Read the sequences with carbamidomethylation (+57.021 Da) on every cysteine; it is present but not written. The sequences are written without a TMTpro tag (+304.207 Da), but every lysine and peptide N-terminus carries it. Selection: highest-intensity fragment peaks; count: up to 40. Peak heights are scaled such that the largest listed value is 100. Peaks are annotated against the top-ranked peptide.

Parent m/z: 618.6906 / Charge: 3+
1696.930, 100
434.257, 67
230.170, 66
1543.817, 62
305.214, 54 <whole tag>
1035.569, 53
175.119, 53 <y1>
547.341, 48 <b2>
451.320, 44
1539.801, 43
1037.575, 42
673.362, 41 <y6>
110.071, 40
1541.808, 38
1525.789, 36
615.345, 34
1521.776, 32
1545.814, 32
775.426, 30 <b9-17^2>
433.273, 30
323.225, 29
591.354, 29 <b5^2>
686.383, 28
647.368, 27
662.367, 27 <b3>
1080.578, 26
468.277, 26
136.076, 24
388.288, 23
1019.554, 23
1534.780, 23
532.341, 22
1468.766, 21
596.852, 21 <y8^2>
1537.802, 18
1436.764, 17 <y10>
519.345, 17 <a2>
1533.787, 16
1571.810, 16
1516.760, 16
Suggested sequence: LEDSKPNSSLR
Probability correct: 99%
PTMs: only the fixed ones
Molecular formula: C67[13C]14H138N18[15N]4O26
Source protein: Expressed sequence AA414768 (AA414768, A0ABJ3HP67)
Location: 85-95

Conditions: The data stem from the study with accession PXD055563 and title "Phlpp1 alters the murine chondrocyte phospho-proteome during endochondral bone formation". The sample is from Mus musculus. Proteins were proteolysed with trypsin. MS used: Orbitrap Fusion Lumos.